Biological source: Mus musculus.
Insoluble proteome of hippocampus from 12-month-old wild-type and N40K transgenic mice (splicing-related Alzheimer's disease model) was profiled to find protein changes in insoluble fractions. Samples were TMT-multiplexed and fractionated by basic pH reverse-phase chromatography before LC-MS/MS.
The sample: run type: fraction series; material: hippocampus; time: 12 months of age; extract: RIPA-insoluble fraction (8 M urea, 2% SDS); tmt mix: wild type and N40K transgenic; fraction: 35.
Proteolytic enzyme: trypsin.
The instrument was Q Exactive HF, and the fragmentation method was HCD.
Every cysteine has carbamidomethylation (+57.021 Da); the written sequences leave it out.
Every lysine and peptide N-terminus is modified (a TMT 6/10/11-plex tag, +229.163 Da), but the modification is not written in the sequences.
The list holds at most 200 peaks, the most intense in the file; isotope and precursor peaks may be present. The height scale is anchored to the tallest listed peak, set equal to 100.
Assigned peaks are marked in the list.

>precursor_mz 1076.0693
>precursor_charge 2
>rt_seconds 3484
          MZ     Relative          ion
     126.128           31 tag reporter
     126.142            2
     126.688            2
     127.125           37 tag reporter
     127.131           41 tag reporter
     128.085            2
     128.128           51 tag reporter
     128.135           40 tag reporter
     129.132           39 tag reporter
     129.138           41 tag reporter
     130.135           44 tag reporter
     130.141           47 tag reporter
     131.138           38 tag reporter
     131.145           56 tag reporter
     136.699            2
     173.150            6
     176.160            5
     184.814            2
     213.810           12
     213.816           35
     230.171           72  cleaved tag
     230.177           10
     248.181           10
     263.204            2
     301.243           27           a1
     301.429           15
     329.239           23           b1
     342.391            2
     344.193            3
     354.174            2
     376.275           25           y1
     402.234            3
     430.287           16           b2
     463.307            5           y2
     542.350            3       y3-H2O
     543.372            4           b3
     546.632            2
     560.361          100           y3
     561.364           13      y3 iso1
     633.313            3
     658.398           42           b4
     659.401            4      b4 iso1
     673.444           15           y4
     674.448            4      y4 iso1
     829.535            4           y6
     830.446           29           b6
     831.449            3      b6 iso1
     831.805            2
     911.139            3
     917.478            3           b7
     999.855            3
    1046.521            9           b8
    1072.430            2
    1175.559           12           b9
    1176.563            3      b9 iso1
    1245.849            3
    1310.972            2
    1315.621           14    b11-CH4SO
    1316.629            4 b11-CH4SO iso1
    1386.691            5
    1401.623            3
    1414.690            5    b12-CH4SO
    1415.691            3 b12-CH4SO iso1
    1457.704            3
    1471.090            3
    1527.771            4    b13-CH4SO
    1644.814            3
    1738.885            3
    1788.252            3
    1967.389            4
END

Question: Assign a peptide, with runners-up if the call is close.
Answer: VTLDGDSEEM[+15.9949]GVIPSK, 99%

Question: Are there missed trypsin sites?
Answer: No, none.

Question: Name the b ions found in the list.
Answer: b1, b2, b3, b4, b6, b7, b8 and b9.